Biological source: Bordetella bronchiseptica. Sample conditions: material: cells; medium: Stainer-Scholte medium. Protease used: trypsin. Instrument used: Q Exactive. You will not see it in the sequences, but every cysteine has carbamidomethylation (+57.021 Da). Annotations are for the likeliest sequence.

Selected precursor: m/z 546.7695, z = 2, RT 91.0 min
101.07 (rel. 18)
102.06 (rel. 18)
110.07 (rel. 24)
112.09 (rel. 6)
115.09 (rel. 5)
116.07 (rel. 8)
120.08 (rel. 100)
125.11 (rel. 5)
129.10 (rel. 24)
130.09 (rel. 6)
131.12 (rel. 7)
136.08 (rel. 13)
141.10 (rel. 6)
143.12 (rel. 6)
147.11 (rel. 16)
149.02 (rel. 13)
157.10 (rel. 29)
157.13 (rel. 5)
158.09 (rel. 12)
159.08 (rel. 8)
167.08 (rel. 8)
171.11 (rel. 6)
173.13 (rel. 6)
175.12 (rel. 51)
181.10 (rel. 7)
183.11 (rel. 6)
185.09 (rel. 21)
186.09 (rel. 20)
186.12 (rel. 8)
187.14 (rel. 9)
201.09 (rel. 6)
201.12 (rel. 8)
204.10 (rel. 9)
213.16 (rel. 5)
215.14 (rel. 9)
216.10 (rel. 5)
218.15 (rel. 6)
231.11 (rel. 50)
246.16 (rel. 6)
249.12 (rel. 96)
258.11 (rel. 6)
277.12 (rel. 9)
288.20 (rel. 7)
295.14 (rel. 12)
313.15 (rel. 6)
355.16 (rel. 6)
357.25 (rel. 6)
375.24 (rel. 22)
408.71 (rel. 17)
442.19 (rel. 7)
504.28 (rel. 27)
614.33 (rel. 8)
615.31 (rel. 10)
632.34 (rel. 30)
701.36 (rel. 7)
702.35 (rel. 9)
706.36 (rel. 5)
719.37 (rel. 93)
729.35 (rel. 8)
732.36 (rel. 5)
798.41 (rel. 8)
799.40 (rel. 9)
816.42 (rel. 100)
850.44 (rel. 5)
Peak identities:
ion	m/z
y1	175.12
y2	288.20
y3	375.24
y4	504.28
y5	632.34
y6	719.37
y7	816.42
y7(2+)	408.71
b2	277.12
y1-NH3	158.09
y5-H2O	614.33
y5-NH3	615.31
y6-H2O	701.36
y6-NH3	702.35
y7-H2O	798.41
y7-NH3	799.40
a1	102.06
a2	249.12
internal-PS-CO	157.10
internal-PS-H2O	167.08
internal-SL-CO	173.13
internal-SL-H2O	183.11
internal-PS	185.09
internal-SL	201.12
internal-SQ	216.10
internal-QE	258.11
internal-PSQ-H2O	295.14
internal-PSQ	313.15
internal-PSQE	442.19
imm Q	101.07
imm R-NH3	112.09
imm F	120.08
Likeliest peptide: EFPSQESLR
P(correct): 99%
Also possible: -
Monoisotopic mass: 1091.5247 Da | Error: -0.3 ppm | Explained intensity: 71% | Cleavages seen: 7 of 8 | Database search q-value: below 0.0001 | Protein match: serine O-acetyltransferase (L490_1583, A0ABR4RDJ3) | Position in protein: 45-53 | Neutral mass: 1091.524 Da